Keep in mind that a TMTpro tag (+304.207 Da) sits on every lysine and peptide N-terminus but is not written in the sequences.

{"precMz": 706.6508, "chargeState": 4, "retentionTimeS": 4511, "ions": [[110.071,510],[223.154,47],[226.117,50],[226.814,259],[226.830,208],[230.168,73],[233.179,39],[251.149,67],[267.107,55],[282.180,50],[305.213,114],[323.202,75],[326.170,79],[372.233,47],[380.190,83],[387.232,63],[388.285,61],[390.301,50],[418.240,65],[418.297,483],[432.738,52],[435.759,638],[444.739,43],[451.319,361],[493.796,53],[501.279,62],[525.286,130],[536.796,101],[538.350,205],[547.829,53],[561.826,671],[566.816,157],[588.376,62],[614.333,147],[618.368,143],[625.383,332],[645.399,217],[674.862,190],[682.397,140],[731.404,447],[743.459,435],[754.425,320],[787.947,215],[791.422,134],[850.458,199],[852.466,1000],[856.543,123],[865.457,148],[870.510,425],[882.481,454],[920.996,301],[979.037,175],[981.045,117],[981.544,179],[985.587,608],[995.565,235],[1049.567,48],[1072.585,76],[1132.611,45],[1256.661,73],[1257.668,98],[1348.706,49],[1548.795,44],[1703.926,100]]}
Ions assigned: y1 +K = 451.319 | y2 +H = 588.376 | y3 +G = 645.399 | y3^2 = 323.202 | y4^2 +Q = 387.232 | y5 +P = 870.510 | y5^2 = 435.759 | b7 = 1049.567 | b7^2 = 525.286 | b10 +GLE = 1348.706 | b10^2 = 674.862 | b11^2 +L = 731.404 | b12^2 +I = 787.947 | b13 +E = 1703.926 | b13^2 = 852.466 | b14^2 +H = 920.996 | b14^3 = 614.333 | int HI-CO = 223.154 | int PQ = 226.117 | int HI = 251.149 | int EH = 267.107 | int IEH = 380.190 | immonium H = 110.071 | intact tag = 305.213
Candidate: AGTRFPDGLELIEHIPQGHK
Chance of being right: 99%
Formula: C115[13C]14H205N31[15N]4O35 | Precursor mass error: +1.9 ppm | Share of listed intensity explained: 44% | Residues the ladder does not order: A1-D7, G8-E10

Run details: Protease for the digest: trypsin. Spectra from Orbitrap Fusion Lumos.